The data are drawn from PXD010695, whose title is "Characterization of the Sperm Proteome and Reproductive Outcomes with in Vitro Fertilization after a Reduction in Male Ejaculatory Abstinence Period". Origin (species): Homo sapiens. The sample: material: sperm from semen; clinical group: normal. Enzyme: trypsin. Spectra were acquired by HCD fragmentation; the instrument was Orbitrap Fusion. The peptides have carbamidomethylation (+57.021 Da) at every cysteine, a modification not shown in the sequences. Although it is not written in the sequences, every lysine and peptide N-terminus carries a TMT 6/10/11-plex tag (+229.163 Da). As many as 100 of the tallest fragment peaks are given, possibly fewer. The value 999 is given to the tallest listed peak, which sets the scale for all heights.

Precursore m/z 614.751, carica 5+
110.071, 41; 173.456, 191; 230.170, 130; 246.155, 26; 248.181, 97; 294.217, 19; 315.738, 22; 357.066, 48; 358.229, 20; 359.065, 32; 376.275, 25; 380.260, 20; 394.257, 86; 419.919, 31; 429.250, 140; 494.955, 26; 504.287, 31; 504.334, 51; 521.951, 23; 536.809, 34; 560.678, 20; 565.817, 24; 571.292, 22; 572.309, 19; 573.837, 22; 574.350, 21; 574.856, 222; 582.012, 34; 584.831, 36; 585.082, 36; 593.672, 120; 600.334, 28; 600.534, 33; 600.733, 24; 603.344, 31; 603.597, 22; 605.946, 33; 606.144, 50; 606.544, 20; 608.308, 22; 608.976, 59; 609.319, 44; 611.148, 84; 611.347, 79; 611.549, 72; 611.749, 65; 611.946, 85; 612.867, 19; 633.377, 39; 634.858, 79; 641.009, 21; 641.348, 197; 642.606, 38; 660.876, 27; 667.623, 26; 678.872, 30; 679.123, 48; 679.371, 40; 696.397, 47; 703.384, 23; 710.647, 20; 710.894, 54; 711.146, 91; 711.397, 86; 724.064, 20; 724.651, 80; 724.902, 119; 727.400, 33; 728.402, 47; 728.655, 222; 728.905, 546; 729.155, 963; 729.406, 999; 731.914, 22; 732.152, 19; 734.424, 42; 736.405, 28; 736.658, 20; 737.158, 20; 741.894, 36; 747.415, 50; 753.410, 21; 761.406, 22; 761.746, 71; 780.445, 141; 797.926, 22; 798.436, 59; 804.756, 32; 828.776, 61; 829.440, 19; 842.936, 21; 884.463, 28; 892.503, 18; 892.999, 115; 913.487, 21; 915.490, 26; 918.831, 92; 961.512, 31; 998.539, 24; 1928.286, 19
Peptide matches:
- KAEGGGGGGRPGAPAAGDGKTEQK, probability 99%
Mods: only the fixed ones
Molecular formula: C119[13C]16H225N35[15N]4O41
Intensity explained: 28%
Backbone bonds with an ion: 14 of 23
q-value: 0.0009
Source protein: Heterogeneous nuclear ribonucleoprotein U (HNRNPU, Q00839)
Organism: Homo sapiens
Ion assignments: {"cleaved tag": 230.170, "b_1^2+": 294.217, "y_1": 376.275, "b_3^2+": 394.257, "b_10^3+": 429.250, "b_13^3+": 504.287, "y_2": 504.334, "b_8^2+": 536.809, "y_6^2+": 574.856, "parent-H2O^5+": 611.148, "parent-NH3^5+": 611.347, "parent-NH3^5+ M+1": 611.549, "parent-NH3^5+ M+2": 611.749, "parent-NH3^5+ M+3": 611.946, "y_3": 633.377, "b_10-NH3^2+": 634.858, "b_18^3+": 641.348, "y_8^2+": 660.876, "y_9^2+": 696.397, "b_12-H2O^2+": 711.397, "y_10^2+": 731.914, "y_4": 734.424, "b_13-NH3^2+": 747.415, "y_21^3+": 761.746, "y_11^2+": 780.445, "y_22^3+": 804.756, "y_14^2+": 892.999, "b_18^2+": 961.512}